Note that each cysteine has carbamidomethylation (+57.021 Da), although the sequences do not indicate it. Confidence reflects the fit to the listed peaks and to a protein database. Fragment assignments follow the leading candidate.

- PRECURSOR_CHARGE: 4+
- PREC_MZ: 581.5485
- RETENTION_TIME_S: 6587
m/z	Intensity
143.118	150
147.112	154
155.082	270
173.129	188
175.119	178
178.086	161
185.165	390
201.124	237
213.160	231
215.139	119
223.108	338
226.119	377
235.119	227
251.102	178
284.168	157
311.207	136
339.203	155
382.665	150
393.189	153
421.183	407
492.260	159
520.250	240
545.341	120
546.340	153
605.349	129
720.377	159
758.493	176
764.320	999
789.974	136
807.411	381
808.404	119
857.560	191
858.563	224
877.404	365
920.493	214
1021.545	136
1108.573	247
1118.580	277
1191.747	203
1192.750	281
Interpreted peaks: y1 = 147.11, y2 = 284.17, y4 = 492.26, y5 = 605.35, y6 = 720.38, y7 = 807.41, y8 = 920.49, y9 = 1021.55, y10 = 1108.57, b4 = 421.18, b5 = 520.25, b7 = 764.32, b7^2+ = 382.67, b8 = 877.40, a4 = 393.19, int PG = 155.08, int LS-28 = 173.13, int LS = 201.12, int TL = 215.14, int PGA = 226.12, int LPGA = 339.20
Call: [+26.0157]-AADHVEDLPGALSTLSDLHAHK
Match probability: 85%
Modifications: an acetaldehyde adduct on the N-terminus
Theoretical neutral mass: 2322.1604 Da
Precursor mass error: +1.9 ppm
Explained intensity: 58%
Backbone bonds with an ion: 13 of 21
Measured neutral mass: 2322.165 Da

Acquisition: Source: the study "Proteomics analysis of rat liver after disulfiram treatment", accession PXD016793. Source organism: Rattus norvegicus. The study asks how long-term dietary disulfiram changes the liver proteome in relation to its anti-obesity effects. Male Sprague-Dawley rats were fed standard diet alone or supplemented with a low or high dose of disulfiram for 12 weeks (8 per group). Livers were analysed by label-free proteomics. Sample conditions: strain: Sprague-Dawley; material: liver; treatment: disulfiram; dose: 100 mg/kg body weight; medium: standard diet; time: 12 weeks. Enzyme: trypsin. Run on Q Exactive, fragmented with HCD.